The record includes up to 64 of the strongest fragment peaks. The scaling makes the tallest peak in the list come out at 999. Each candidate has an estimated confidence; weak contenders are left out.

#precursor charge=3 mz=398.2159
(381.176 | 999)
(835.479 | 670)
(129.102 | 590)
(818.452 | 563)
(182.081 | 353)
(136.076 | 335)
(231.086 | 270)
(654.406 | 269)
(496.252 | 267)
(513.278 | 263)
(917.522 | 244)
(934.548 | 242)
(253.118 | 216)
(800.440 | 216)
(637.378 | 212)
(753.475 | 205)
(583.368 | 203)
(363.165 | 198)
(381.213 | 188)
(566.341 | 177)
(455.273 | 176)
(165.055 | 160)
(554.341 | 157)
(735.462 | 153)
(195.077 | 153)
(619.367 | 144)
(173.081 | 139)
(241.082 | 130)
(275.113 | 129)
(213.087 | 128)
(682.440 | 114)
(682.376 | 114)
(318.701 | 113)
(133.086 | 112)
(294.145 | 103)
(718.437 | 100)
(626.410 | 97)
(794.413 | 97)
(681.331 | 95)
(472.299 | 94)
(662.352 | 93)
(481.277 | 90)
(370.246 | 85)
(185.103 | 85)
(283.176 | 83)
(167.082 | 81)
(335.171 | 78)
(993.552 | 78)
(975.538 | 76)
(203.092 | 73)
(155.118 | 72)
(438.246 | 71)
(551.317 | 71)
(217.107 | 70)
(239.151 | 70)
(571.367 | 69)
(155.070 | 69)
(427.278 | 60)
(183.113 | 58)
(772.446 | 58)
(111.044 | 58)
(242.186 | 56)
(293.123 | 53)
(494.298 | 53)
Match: EEVRQGLKAY (99%)
Formula: C52H85N15O17; Precursor error: +0.9 ppm; From protein: Glutaredoxin-3 (GLRX3, O76003); Protein's organism: Homo sapiens; Precursor neutral mass: 1191.626 Da; Order not fixed by the main ion series: R4-Q5
Peak labels: 136.076 [immonium Y], 182.081 [y(1)], 241.082 [b(2)-H2O], 253.118 [y(2)], 370.246 [GLKA internal], 381.213 [y(3)], 455.273 [RQGL internal], 494.298 [y(4)], 496.252 [b(4)-H2O], 513.278 [EVRQ internal], 551.317 [y(5)], 662.352 [y(6)-NH3], 681.331 [b(6)-H2O], 794.413 [b(7)-H2O], 818.452 [y(7)-NH3], 835.479 [y(7)], 917.522 [y(8)-NH3], 934.548 [y(8)], 993.552 [b(9)-H2O]

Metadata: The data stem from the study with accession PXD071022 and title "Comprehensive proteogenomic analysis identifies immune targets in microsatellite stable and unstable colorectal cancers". The origin of the sample is Homo sapiens. Conditions of this sample: material: primary tumor tissue (colon); clinical group: colorectal signet ring cell carcinoma; extract: HLA class I peptides (W6/32 immunoprecipitation). The peptides were not produced by a protease digestion step. Analysis was carried out on Orbitrap Ascend.